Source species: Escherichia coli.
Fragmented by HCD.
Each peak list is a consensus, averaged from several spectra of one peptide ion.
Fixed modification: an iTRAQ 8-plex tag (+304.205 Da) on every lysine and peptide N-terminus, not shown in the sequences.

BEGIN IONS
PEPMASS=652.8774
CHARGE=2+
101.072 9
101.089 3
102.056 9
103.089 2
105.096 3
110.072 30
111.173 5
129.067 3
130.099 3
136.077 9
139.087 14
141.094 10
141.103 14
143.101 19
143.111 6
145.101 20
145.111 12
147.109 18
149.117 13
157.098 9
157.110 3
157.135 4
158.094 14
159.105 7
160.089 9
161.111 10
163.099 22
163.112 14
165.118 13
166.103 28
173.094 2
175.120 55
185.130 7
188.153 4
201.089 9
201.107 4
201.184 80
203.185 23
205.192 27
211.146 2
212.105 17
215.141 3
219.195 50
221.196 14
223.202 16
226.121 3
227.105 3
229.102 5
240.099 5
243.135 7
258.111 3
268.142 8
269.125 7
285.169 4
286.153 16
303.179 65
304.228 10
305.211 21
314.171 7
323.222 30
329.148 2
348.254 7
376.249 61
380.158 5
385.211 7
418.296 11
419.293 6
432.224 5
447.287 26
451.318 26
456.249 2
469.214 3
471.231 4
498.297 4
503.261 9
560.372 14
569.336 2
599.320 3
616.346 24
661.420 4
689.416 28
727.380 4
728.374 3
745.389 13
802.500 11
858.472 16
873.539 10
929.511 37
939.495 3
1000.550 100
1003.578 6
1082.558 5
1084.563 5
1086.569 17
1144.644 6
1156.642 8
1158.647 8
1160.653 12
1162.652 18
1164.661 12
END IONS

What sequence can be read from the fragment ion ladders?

In neutral form, the 2+ precursor at m/z 652.8774 has a mass of 1303.740 Da.

y series (read from the C-terminus; start 19.018, water plus a proton):
y1 175.120: +156.102 = R
y2 303.179: +128.059 = Q
y3 432.224: +129.045 = E
y4 503.261: +71.037 = A
y5 616.346: +113.085 = L/I
y6 745.389: +129.043 = E
y7 858.472: +113.083 = L/I
y8 929.511: +71.039 = A
Subtract the last y ion from the whole peptide (MH+): 375.24 = A with the terminal +304.21

b series, N-terminal end first, starting from the mass of a proton (1.007):
b1 376.249: +375.242 = A with the terminal +304.21
b2 447.287: +71.038 = A
b3 560.372: +113.085 = L/I
b4 689.416: +129.044 = E
b5 802.500: +113.084 = L/I
b6 873.539: +71.039 = A
Last b -> MH+ - H2O (whole peptide): 413.20 = an unassigned stretch

Calculated mass 1303.740 Da; matched peptide AALELAEQR. Caveat: nothing in these steps tells L from I.

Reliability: high
Explained peaks: 101.072 (Q immonium) | 102.056 (E immonium) | 157.110 (y1-H2O) | 158.094 (y1-NH3) | 175.120 (y1) | 285.169 (y2-H2O) | 286.153 (y2-NH3) | 303.179 (y2) | 305.211 (tag ion) | 314.171 (internal ALE) | 329.148 (internal AEQ) | 348.254 (a1) | 376.249 (b1) | 419.293 (a2) | 432.224 (y3) | 447.287 (b2) | 456.249 (y8-H2O++) | 503.261 (y4) | 560.372 (b3) | 599.320 (y5-NH3) | 616.346 (y5) | 661.420 (a4) | 689.416 (b4) | 727.380 (y6-H2O) | 728.374 (y6-H2O M+1) | 745.389 (y6) | 802.500 (b5) | 858.472 (y7) | 873.539 (b6) | 929.511 (y8)